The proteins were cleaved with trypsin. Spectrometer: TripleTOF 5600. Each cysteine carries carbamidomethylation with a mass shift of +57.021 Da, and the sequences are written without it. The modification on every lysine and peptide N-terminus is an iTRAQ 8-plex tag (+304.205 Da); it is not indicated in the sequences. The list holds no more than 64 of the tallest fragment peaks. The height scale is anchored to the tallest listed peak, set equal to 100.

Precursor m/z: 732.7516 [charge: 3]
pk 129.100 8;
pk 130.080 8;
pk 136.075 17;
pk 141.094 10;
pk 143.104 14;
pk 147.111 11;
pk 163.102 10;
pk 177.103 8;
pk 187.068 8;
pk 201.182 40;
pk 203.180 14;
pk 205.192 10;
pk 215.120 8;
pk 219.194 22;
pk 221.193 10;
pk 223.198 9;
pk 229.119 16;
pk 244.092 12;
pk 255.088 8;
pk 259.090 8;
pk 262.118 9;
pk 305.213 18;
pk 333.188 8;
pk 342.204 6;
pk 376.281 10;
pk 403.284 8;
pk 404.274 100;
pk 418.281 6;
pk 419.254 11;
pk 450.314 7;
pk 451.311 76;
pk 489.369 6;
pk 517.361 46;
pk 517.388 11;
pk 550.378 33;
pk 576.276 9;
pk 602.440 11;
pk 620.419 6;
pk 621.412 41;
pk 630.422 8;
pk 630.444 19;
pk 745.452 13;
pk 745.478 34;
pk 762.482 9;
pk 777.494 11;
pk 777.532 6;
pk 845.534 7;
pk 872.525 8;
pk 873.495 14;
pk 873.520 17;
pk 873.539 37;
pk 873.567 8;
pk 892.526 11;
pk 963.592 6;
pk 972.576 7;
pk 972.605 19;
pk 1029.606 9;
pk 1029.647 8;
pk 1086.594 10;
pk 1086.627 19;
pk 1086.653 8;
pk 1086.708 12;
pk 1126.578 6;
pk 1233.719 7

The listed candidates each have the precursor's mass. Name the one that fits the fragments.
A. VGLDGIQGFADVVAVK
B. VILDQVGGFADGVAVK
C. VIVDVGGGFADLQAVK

It's B: VILDQVGGFADGVAVK. Series b and y, matched ions: 4 for A, 14 for B and 5 for C.

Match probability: 0.99
Assigned peaks: 451.31 is y1; 550.38 is y2; 621.41 is y3; 777.49 is y5; 892.53 is y6; 963.59 is y7; 404.27 is b1; 517.36 is b2; 630.44 is b3; 745.48 is b4; 873.54 is b5; 972.61 is b6; 1029.61 is b7; 1086.65 is b8; 1233.72 is b9; 376.28 is a1; 489.37 is a2; 602.44 is a3; 845.53 is a5; 244.09 is int. DQ; 262.12 is int. GGF; 305.21 is tag ion